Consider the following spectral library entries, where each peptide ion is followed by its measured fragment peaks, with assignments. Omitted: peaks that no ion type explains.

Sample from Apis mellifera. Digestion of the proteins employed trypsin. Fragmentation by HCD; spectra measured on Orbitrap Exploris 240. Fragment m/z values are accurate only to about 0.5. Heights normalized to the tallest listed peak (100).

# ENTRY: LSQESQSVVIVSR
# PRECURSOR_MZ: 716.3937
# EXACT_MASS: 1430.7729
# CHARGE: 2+
m=173.2 h=51 <a2> / m=175.2 h=65 <y1> / m=183.2 h=39 <b2-H2O> / m=201.2 h=69 <b2> / m=244.3 h=37 <y2-H2O> / m=262.2 h=86 <y2> / m=311.2 h=47 <b3-H2O> / m=312.2 h=53 <b3-NH3> / m=344.3 h=42 <y3-NH3> / m=361.3 h=81 <y3>
m=440.3 h=29 <b4-H2O> / m=441.3 h=35 <b4-NH3> / m=458.3 h=53 <b4> / m=474.4 h=72 <y4> / m=573.5 h=77 <y5> / m=672.5 h=40 <y6> / m=673.5 h=48 <b6> / m=759.6 h=70 <y7> / m=760.5 h=100 <b7> / m=761.5 h=31 <b7 iso1>
m=887.6 h=37 <y8> / m=974.6 h=84 <y9> / m=1103.7 h=38 <y10>
How sure: 99%